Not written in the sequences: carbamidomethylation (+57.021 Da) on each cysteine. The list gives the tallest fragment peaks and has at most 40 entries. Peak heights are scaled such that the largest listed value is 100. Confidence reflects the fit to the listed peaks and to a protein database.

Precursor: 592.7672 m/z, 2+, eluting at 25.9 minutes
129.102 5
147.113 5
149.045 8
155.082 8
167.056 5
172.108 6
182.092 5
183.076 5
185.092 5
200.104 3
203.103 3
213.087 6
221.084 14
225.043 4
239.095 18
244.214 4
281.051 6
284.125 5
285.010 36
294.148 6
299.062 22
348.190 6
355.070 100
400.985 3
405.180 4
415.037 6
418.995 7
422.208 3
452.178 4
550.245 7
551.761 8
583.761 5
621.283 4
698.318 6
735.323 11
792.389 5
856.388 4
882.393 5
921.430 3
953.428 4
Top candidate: QAEGTFEQM(ox)K
Probability: 90%
Other candidates: none close
Molecular formula: C49H77N13O19S
Calculated monoisotopic mass: 1183.5179 Da
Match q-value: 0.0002
Protein match: HEAT repeat domain containing protein (EHI_064450, C4M0B4)
Location: 21-30
Protein's organism: Entamoeba histolytica
Fragment annotation: 129.10: y1-H2O, 147.11: y1, 172.11: a2, 182.09: b2-H2O, 183.08: b2-NH3, 200.10: b2, 294.15: y2, 405.18: y3-NH3, 422.21: y3, 583.76: p-H2O++, 698.32: y5, 792.39: y7-CH4SO, 856.39: y7, 921.43: y8-CH4SO

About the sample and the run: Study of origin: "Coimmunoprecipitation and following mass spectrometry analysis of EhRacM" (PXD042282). The sample was obtained from Entamoeba histolytica HM-1:IMSS. The sample: strain: HM-1:IMSS; material: trophozoites; genotype: empty vector (pEhEx-HA mock); treatment: DSP crosslinking; medium: BIS medium; extract: anti-HA co-immunoprecipitation eluate. Digest: trypsin. Spectrometer: Orbitrap Fusion Lumos.